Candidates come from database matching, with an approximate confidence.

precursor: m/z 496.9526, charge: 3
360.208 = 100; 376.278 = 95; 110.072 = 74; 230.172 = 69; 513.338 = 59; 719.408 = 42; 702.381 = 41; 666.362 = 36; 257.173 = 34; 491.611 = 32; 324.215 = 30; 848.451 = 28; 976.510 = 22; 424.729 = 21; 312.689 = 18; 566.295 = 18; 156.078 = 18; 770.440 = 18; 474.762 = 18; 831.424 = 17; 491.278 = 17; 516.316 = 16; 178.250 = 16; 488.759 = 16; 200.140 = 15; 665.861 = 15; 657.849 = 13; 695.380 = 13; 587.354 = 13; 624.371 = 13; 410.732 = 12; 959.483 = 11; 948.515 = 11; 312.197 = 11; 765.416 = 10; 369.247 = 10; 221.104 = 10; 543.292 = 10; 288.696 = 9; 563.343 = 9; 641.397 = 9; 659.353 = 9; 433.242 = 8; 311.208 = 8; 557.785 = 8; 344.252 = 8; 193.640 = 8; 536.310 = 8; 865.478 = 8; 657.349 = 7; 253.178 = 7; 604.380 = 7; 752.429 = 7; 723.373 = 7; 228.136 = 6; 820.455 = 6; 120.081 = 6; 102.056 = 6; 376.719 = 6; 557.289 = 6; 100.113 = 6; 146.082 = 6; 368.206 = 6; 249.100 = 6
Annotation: 360.208 b4²⁺; 376.278 y1; 110.072 immonium H; 230.172 tag ion; 513.338 y2; 719.408 b4; 702.381 b4-NH3; 257.173 y2²⁺; 848.451 b5; 976.510 b6; 424.729 b5²⁺; 312.689 y3-NH3²⁺; 770.440 y4; 831.424 b5-NH3; 491.278 precursor-NH3³⁺; 516.316 b2-NH3; 488.759 b6²⁺; 587.354 b3-NH3; 624.371 y3-NH3; 959.483 b6-NH3; 948.515 a6; 641.397 y3; 193.640 b1²⁺; 604.380 b3; 752.429 y4-H2O; 820.455 a5; 120.081 immonium F; 102.056 immonium E; 376.719 y4-H2O²⁺; 557.289 b7²⁺
Assignment: [+229.1629]-RFADEQHK[+229.1629] (99%)
Molecular formula: C60[13C]8H107N17[15N]2O18; Bond coverage: 6 of 7; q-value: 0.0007; Protein match: UPF0122 protein Dhaf_3762 (Dhaf_3762, B8FRL8); Position in protein: 73-80; Order not fixed by the main ion series: F2-A3

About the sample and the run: Material from Desulfitobacterium hafniense DCB-2 was analysed. Sample conditions: strain: DCB-2; material: cells; extract: OFF-Gel peptide fraction; fraction: 10. Digest: trypsin. The peptide ions were fragmented by HCD; the mass spectrometer was Orbitrap Fusion Lumos.